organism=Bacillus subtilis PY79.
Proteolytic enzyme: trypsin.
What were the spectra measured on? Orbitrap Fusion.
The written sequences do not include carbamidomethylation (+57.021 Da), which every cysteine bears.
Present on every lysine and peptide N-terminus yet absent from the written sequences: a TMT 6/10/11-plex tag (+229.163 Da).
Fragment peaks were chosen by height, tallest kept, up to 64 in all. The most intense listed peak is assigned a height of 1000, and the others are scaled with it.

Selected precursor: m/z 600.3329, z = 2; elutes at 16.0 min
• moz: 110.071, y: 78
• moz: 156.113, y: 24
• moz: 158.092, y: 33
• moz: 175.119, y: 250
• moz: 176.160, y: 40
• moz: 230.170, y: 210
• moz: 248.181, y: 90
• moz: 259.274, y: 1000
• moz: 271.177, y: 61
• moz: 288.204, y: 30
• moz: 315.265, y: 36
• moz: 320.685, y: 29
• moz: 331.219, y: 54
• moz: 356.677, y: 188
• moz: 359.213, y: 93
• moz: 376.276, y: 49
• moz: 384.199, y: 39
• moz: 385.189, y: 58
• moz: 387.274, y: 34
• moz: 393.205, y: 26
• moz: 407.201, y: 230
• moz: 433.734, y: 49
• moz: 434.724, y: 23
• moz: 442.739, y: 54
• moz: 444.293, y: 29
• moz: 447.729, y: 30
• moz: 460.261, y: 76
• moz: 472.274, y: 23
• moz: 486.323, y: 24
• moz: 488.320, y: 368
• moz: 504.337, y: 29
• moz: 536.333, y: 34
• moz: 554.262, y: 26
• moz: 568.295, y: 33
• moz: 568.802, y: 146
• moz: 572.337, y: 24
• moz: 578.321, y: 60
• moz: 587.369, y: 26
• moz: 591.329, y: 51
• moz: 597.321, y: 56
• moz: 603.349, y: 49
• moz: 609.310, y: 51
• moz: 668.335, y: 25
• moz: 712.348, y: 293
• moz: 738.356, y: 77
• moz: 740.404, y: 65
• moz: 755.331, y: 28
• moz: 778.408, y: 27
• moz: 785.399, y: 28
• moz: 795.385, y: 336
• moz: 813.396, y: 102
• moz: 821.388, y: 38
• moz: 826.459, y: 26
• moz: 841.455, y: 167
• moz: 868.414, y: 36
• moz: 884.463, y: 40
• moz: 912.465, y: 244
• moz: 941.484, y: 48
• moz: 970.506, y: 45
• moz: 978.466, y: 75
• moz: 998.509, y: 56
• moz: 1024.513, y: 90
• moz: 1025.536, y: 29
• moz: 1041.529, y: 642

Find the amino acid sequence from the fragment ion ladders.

The neutral mass calculated from the precursor m/z 600.3329 and charge 2+ is 1198.651 Da.

y ladder, starting at 19.018 for water plus a proton, read from the C-terminus:
y1 175.119: +156.101 = R
y2 288.204: +113.085 = L/I
y3 387.274: +99.070 = V
y4 488.320: +101.046 = T
y5 603.349: +115.029 = D
y6 740.404: +137.055 = H
y7 841.455: +101.051 = T
MH+ - last y ion: 358.20 = E with the terminal +229.16

The b-ion series, read from the N-terminus, with a start of 1.007 (one proton):
b1 359.213: +358.206 = E with the terminal +229.16
b2 460.261: +101.048 = T
b3 597.321: +137.060 = H
b4 712.348: +115.027 = D
b5 813.396: +101.048 = T
b6 912.465: +99.069 = V
Delta (MH+ - H2O - last b): 269.18 = a gap that could be L/I + R

This spectrum was matched to ETHDTVIR, which has a computed mass of 1198.651 Da. The steps do not tell L from I, so the letters chosen there are not shown by the ladders.

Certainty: 0.99
Ions assigned:
imm(H) 110.07
y1-NH3 158.09
y1 175.12
whole tag 230.17
y2-NH3 271.18
y2 288.20
a1 331.22
b4++ 356.68
b1 359.21
y3 387.27
b5++ 407.20
b6-H2O++ 447.73
b2 460.26
y4 488.32
parent-H2O++ 591.33
b3 597.32
y5 603.35
b4 712.35
y6 740.40
a5 785.40
b5-H2O 795.39
b5 813.40
y7 841.46
a6 884.46
b6 912.47